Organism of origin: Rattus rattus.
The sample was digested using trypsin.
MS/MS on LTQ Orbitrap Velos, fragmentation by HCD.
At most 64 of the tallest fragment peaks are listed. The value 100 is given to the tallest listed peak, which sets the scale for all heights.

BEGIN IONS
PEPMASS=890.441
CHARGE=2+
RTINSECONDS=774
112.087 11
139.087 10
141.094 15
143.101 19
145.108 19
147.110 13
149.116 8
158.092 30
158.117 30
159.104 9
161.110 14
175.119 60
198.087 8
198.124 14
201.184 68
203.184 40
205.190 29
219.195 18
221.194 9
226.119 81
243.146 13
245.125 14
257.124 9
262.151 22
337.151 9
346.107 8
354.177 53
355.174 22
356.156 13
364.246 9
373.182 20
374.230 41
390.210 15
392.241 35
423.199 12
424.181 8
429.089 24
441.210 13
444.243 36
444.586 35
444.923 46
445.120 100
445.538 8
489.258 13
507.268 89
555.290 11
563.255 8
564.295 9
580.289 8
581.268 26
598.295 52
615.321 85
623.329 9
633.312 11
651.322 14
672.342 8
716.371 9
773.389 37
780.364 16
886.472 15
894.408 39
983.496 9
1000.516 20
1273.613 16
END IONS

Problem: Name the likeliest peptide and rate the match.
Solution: [iTRAQ8plex]-SDGSENLGTPQQSR
Estimated confidence: 99%

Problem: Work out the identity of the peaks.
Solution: imm(R-NH3) 112.087; y1-NH3 158.092; y1 175.119; PQ-CO internal 198.124; PQ internal 226.119; y2-NH3 245.125; QQ internal 257.124; y2 262.151; PQQ internal 354.177; a1 364.246; y3-NH3 373.182; y3 390.210; b1 392.241; PQQS internal 441.210; b2-H2O 489.258; b2 507.268; b3 564.295; y5-NH3 598.295; y5 615.321; a4 623.329; b4-H2O 633.312; b4 651.322; y6 716.371; y7 773.389; b5 780.364; y8 886.472; b6 894.408; y9-NH3 983.496; y9 1000.516; y12 1273.613

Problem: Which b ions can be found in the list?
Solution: b1, b2, b3, b4, b5 and b6.

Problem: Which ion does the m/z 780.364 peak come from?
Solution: You are looking at b5 at m/z 780.364, which corresponds to the first 5 residues (SDGSE), charge 1+.

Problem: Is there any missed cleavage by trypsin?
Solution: No missed sites.

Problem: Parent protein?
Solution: Pericentriolar material 1 (Pcm1, A0A8I5ZUW5, Rattus norvegicus), residues 969 to 982.